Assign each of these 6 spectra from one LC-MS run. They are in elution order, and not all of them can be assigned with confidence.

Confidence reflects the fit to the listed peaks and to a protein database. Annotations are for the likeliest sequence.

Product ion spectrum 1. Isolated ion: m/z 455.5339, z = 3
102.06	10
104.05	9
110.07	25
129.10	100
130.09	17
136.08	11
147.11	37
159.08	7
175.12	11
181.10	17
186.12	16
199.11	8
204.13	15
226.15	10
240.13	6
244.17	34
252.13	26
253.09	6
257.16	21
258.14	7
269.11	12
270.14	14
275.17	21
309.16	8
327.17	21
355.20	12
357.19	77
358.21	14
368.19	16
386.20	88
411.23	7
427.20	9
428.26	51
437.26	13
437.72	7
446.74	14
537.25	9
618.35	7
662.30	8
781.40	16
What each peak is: 147.11: y(1); 244.17: y(2); 662.30: y(6); 269.11: b(2); 129.10: y(1)-H2O; 130.09: y(1)-NH3; 226.15: y(2)-H2O; 355.20: y(3)-H2O; 102.06: imm. E; 104.05: imm. M; 110.07: imm. H
Peptide: MHD(-h2o)SHLSSDEPK, 25%; or MHDS(-h2o)HLSSDEPK, 10%; or something else, 65%
The fragments leave the site open.

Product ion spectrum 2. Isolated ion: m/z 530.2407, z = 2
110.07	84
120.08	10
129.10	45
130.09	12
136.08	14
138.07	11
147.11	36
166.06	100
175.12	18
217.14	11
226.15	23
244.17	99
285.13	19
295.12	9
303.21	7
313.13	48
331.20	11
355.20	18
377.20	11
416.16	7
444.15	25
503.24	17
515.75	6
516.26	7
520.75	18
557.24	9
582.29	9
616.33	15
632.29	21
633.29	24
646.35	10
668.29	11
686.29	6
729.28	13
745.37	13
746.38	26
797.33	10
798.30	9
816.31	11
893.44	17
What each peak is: 147.11: y(1); 244.17: y(2); 331.20: y(3); 503.24: y(5); 616.33: y(6); 377.20: y(7)++; 444.15: b(3); 557.24: b(4); 729.28: b(6); 129.10: y(1)-H2O; 130.09: y(1)-NH3; 226.15: y(2)-H2O; 798.30: b(7)-H2O; 416.16: a(3); 110.07: imm. H; 136.08: imm. Y
Peptide: (fo)-YDHLGDSPK, 85%; or something else, 15%
Modified residues: formylation on the N-terminus | Intensity explained: 49% | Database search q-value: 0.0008

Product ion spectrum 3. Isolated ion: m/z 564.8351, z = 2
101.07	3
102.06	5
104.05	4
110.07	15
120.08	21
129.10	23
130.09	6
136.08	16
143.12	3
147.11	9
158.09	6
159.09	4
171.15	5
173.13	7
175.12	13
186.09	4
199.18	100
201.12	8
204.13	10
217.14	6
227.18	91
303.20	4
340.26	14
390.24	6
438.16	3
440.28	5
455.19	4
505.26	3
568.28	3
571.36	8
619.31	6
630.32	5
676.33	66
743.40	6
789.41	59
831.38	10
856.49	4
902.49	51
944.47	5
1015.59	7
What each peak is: 147.11: y(1); 204.13: y(2); 303.20: y(3); 390.24: y(4); 505.26: y(5); 619.31: y(6); 676.33: y(7); 789.41: y(8); 902.49: y(9); 1015.59: y(10); 227.18: b(2); 340.26: b(3); 129.10: y(1)-H2O; 130.09: y(1)-NH3; 199.18: a(2)
Peptide: ILIIGNS(fo)SVGK, 55%; or LLIIGNS(fo)SVGK, 15%; or LLLIGNS(fo)SVGK, 15%
Mass alone cannot separate the I and L versions.

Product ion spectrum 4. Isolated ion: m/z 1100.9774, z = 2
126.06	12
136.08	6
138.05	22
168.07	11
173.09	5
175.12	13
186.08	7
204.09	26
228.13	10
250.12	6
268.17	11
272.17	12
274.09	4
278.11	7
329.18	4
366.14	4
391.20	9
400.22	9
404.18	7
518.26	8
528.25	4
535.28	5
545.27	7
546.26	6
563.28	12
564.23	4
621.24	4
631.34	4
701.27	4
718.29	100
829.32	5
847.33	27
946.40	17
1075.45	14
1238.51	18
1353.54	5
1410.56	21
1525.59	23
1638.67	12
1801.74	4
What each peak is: 175.12: y(1); 404.18: y(4); 564.23: y(5); 621.24: y(6); 718.29: y(7); 847.33: y(8); 946.40: y(9); 1075.45: y(10); 1238.51: y(11); 1353.54: y(12); 1410.56: y(13); 1525.59: y(14); 1638.67: y(15); 1801.74: y(16); 173.09: b(2); 400.22: b(4); 563.28: b(5); 701.27: y(7)-NH3; 829.32: y(8)-H2O; 268.17: b(3)-H2O; 545.27: b(5)-H2O; 546.26: b(5)-NH3; 535.28: a(5); 228.13: internal LN; 250.12: internal NY-CO; 278.11: internal NY; 329.18: internal TLN; 391.20: internal LNY; 136.08: imm. Y
Peptide: ATLNYLN(deam)GDYEVEPGC(cam)GGDR, 99%
Modified residues: deamidation on N7 and carbamidomethylation on C16 | Intensity explained: 77% | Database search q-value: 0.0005

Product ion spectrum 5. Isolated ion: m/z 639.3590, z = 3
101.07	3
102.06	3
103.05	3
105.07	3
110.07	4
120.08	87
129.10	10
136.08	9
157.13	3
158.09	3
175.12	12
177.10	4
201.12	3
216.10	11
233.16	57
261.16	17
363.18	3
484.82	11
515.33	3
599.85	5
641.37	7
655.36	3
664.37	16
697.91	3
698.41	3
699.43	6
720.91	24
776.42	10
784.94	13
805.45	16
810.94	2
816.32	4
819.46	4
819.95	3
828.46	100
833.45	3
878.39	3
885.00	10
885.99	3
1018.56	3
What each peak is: 175.12: y(1); 515.33: y(4); 484.82: y(8)++; 599.85: y(10)++; 664.37: y(11)++; 720.91: y(12)++; 784.94: y(13)++; 828.46: y(14)++; 885.00: y(15)++; 261.16: b(2); 158.09: y(1)-NH3; 655.36: y(11)-H2O++; 776.42: y(13)-NH3++; 819.95: y(14)-NH3++; 233.16: a(2); 201.12: internal LS; 216.10: internal SQ; 101.07: imm. Q; 102.06: imm. E; 120.08: imm. F
Peptide: FLSQIES(fo)DRLALLQVR, 85%; or something else, 15%
Modified residues: formylation on S7 | Intensity explained: 81% | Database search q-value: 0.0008

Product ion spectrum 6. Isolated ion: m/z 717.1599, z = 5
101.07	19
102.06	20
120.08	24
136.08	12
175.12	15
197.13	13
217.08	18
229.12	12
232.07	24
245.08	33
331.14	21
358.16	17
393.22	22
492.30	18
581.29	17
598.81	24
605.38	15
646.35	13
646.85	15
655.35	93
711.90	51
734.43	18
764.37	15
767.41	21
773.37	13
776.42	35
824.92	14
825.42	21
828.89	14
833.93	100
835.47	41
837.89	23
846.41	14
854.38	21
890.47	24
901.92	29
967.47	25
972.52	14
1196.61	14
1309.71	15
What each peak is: -
Peptide: not identified

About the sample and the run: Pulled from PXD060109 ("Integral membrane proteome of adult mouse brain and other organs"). The sample material stems from Mus musculus. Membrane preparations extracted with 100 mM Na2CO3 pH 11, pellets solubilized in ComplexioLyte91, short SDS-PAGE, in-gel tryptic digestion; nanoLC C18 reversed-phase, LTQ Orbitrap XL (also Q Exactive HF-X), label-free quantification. Recorded for this sample: genotype: wild type; material: forebrain; extract: integral membrane fraction (carbonate-extracted); time: adult. Enzymatic digestion was performed using trypsin.